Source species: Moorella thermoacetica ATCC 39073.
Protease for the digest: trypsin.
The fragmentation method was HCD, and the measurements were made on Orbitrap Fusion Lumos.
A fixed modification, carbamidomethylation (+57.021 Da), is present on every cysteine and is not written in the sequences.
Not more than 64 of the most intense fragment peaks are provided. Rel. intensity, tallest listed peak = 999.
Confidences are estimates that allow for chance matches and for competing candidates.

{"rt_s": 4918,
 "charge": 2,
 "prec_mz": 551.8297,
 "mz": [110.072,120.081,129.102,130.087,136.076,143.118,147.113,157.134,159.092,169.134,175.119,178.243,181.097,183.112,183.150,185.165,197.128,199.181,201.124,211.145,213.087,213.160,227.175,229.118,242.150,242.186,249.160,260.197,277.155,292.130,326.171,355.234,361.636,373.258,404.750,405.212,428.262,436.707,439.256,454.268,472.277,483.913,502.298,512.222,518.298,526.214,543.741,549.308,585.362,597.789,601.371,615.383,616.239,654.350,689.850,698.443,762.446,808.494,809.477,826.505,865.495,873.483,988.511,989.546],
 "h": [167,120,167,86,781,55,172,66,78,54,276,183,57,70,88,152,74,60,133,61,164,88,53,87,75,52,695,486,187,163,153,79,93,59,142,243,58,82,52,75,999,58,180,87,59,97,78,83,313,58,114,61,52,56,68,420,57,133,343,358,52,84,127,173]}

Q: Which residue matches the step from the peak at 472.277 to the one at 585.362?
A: Observed 113.085, residue mass 113.084, matched to leucine or isoleucine (L/I).

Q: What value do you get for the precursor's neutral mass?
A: 1101.645 Da, from (m/z − 1.00728) × 2.

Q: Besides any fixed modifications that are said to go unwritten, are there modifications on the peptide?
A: No, none to report.

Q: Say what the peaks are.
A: 147.113 [y1], 260.197 [y2], 472.277 [y4], 585.362 [y5], 698.443 [y6], 826.505 [y7], 277.155 [b2], 405.212 [b3], 518.298 [b4], 129.102 [y1-H2O], 130.087 [y1-NH3], 242.186 [y2-H2O], 454.268 [y4-H2O], 808.494 [y7-H2O], 809.477 [y7-NH3], 404.750 [y7-H2O++], 249.160 [a2], 183.150 [internal LP-CO], 199.181 [internal LL-CO], 201.124 [internal DL-CO], 211.145 [internal LP], 213.087 [internal PD], 227.175 [internal LL], 229.118 [internal DL], 242.150 [internal QL], 292.130 [internal YQ], 326.171 [internal LPD], 355.234 [internal QLL], 439.256 [internal LLPD], 136.076 [immonium Y]

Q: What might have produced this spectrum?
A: LYQLLPDLK
Confidence: firm

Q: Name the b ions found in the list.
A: b2, b3 and b4.

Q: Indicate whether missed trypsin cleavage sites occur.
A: Zero.